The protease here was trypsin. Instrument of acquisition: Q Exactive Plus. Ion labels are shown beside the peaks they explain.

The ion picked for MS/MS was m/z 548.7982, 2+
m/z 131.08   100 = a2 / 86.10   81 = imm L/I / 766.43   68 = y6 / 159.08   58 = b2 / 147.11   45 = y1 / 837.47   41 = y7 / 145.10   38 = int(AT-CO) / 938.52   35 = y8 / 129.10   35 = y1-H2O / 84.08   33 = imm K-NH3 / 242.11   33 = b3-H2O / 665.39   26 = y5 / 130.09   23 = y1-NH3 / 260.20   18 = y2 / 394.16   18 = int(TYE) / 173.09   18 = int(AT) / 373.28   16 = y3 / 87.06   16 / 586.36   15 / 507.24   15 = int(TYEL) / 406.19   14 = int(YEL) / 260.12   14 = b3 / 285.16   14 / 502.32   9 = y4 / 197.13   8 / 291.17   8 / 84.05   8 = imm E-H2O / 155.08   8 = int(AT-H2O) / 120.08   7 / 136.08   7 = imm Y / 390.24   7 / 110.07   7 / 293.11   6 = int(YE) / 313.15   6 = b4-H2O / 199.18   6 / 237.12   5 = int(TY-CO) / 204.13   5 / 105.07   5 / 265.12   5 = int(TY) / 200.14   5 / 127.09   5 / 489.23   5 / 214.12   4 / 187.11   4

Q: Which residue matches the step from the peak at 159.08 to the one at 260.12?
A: The interval measures 101.04 and matches threonine (T), residue mass 101.05.

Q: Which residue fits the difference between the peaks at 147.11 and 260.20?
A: The gap is 113.09, which matches leucine or isoleucine (L/I), residue mass 113.08.

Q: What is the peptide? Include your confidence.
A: {"SATATYELLK": 0.99}

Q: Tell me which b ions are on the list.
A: b2 and b3.

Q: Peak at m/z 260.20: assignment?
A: m/z 260.20 = y2; the last 2 residues (LK), charge 1+.

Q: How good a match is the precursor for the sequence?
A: Calc. m/z 548.7979, error +0.6 ppm.